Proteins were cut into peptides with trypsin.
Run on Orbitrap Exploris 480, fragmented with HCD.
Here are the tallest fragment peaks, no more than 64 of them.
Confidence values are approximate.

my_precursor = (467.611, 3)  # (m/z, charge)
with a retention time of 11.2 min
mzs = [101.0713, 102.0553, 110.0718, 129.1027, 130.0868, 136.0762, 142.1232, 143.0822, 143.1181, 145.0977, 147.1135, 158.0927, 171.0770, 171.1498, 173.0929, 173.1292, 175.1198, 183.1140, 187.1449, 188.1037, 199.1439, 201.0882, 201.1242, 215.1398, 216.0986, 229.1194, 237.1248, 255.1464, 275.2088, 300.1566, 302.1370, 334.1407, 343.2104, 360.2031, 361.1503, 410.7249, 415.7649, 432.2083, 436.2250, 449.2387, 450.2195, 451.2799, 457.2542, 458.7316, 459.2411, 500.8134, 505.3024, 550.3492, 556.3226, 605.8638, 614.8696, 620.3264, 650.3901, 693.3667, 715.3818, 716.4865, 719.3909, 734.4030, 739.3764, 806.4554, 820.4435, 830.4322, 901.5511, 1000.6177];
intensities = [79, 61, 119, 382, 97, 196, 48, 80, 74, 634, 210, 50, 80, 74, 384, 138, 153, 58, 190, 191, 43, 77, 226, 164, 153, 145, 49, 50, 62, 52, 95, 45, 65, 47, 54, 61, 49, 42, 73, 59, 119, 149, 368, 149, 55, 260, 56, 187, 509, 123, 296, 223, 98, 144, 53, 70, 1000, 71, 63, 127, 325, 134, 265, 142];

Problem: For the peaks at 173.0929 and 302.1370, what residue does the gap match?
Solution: A difference of 129.0441 is observed; it matches glutamate (E), residue mass 129.0426.

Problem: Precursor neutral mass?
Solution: The neutral mass is 1399.811 Da, from (m/z − 1.00728) × 3.

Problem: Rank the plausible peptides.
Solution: TAEVVANAEKIKK
Certainty: firm

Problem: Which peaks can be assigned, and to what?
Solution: 147.1135 = y1; 275.2088 = y2; 415.7649 = y7++; 901.5511 = y8; 451.2799 = y8++; 1000.6177 = y9; 500.8134 = y9++; 550.3492 = y10++; 614.8696 = y11++; 650.3901 = y12++; 173.0929 = b2; 302.1370 = b3; 129.1027 = y1-H2O; 130.0868 = y1-NH3; 605.8638 = y11-H2O++; 145.0977 = a2; 300.1566 = int AEV; 102.0553 = Imm-E
Likely also present: NTYVNAPR (2+, m/z 467.74): 175.1198 = y1; 216.0986 = b2; 343.2104 = y3; 457.2542 = y4; 556.3226 = y5; 719.3909 = y6